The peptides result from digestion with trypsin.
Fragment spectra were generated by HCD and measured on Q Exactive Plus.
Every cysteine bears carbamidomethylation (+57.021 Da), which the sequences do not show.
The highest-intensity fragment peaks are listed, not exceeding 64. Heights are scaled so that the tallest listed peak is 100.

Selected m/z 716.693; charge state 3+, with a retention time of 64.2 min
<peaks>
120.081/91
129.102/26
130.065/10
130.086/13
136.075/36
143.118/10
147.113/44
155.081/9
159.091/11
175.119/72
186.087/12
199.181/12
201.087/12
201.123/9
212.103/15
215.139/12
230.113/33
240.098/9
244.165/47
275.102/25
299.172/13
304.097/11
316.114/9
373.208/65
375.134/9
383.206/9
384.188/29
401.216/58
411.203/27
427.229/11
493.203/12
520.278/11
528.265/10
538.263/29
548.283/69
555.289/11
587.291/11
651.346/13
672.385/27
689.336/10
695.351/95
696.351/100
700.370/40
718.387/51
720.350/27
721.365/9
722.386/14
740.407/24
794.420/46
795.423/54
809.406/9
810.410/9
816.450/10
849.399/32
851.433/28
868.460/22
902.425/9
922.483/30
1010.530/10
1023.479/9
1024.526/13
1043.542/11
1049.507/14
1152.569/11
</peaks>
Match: QGLQQLAEEGATQVFFPER
Reliability: 0.99
Modified residues: none; Formula: C95H146N26O31; Explained intensity: 44%; Bond coverage: 11 of 18; Precursor neutral mass: 2147.057 Da; Order not fixed by the main ion series: Q1-G2, L6-E8, E9-T12, P17-E18
Identified fragments: 695.351 is y5+, 120.081 is immonium F, 175.119 is y1+, 548.283 is y4+, 401.216 is y3+, 794.420 is y6+, 230.113 is internal TQ, 922.483 is y7+, 538.263 is b5-NH3+, 384.188 is y3-NH3+, 851.433 is b8-NH3+, 868.460 is b8+, 212.103 is internal TQ-H2O, 722.386 is b7-NH3+, 651.346 is b6-NH3+, 299.172 is b3+, 201.087 is internal AE, 186.087 is b2+, 427.229 is b4+, 555.289 is b5+, 383.206 is y3-H2O+, 316.114 is internal EEG